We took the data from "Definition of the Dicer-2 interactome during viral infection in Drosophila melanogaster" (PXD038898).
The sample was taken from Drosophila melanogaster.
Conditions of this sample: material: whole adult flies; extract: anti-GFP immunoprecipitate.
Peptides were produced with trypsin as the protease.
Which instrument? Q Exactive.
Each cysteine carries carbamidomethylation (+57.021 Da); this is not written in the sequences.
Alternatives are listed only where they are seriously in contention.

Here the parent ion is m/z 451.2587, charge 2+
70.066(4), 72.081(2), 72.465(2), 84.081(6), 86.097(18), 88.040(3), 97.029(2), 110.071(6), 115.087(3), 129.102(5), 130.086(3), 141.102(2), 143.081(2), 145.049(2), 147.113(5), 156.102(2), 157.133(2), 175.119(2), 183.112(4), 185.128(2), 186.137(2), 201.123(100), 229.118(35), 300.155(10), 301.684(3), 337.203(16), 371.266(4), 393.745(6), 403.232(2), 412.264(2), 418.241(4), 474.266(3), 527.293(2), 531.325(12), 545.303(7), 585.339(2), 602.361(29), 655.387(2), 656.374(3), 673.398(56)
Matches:
* DLAALRDK, probability 99%
PTMs: none
Mass error: -0.0 ppm
Matched intensity: 88%
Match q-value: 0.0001
Species: Drosophila melanogaster
Order not shown by the fragments: R6-D7
Peak identities:
70.066(4) <unassigned>, 72.081(2) <unassigned>, 72.465(2) <unassigned>, 84.081(6) <imm(K-NH3)>, 86.097(18) <imm(L/I)>, 88.040(3) <a1>, 97.029(2) <unassigned>, 110.071(6) <unassigned>, 115.087(3) <internal-AA-CO>, 129.102(5) <y1-H2O>, 130.086(3) <y1-NH3>, 141.102(2) <unassigned>, 143.081(2) <internal-AA>, 145.049(2) <unassigned>, 147.113(5) <y1>, 156.102(2) <unassigned>, 157.133(2) <internal-LA-CO>, 175.119(2) <unassigned>, 183.112(4) <unassigned>, 185.128(2) <internal-LA>, 186.137(2) <unassigned>, 201.123(100) <a2>, 229.118(35) <b2>, 300.155(10) <b3>, 301.684(3) <y5++>, 337.203(16) <y6++>, 371.266(4) <unassigned>, 393.745(6) <y7++>, 403.232(2) <unassigned>, 412.264(2) <internal-AALR>, 418.241(4) <y3>, 474.266(3) <unassigned>, 527.293(2) <unassigned>, 531.325(12) <y4>, 545.303(7) <unassigned>, 585.339(2) <y5-NH3>, 602.361(29) <y5>, 655.387(2) <y6-H2O>, 656.374(3) <y6-NH3>, 673.398(56) <y6>